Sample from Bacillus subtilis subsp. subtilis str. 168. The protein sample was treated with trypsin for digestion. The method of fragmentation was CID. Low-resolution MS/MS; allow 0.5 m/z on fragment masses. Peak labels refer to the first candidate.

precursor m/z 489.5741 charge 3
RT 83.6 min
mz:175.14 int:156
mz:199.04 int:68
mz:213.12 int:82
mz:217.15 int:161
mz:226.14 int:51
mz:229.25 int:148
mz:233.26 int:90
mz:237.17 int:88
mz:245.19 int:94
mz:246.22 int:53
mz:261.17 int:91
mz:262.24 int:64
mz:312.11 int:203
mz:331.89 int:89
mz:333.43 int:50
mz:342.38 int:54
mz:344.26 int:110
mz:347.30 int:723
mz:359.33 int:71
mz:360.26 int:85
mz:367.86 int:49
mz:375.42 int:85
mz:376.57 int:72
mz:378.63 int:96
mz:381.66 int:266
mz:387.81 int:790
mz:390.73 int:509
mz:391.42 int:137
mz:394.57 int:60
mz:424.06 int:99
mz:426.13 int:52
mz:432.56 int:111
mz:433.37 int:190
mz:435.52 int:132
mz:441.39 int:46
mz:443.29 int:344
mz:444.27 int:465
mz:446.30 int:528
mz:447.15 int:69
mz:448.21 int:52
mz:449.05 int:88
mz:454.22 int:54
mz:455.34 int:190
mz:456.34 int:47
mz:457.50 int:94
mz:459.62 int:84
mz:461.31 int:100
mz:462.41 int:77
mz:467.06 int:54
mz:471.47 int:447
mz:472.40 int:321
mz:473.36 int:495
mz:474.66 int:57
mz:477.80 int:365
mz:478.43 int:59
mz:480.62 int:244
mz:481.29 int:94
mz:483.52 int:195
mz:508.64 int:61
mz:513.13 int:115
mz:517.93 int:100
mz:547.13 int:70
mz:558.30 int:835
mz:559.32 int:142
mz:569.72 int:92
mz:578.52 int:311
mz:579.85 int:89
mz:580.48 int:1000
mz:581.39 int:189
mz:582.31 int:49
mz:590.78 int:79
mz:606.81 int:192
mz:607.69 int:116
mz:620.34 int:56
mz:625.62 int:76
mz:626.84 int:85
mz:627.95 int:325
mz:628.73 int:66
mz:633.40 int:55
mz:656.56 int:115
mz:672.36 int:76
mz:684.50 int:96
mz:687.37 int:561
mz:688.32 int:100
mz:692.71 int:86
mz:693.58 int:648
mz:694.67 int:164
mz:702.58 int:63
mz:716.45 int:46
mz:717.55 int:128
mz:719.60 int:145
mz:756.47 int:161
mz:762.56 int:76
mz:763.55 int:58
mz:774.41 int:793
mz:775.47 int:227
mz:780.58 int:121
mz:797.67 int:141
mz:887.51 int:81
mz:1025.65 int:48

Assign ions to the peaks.
213.12: y(2) | 237.17: b(2) | 312.11: y(3) | 344.26: y(6)^2+ | 347.30: b(6)^2+ | 387.81: y(7)^2+ | 390.73: b(7)^2+ | 433.37: b(4) | 443.29: y(4) | 444.27: y(8)^2+ | 446.30: b(8)-H2O^2+ | 455.34: b(8)^2+ | 513.13: b(9)^2+ | 517.93: y(9)^2+ | 558.30: y(5) | 559.32: y(5) isotope | 578.52: b(10)^2+ | 580.48: b(5) | 581.39: b(5) isotope | 627.95: b(11)^2+ | 656.56: b(12)^2+ or y(12)-H2O^2+ | 687.37: y(6) | 688.32: y(6) isotope | 693.58: b(6) | 694.67: b(6) isotope | 762.56: b(7)-H2O | 774.41: y(7) | 775.47: y(7) isotope | 780.58: b(7) | 887.51: y(8)

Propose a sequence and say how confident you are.
HVPVFISEDMVGH (almost certain)

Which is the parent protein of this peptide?
Small ribosomal subunit protein uS19 (rpsS, P21476), residues 57 to 69.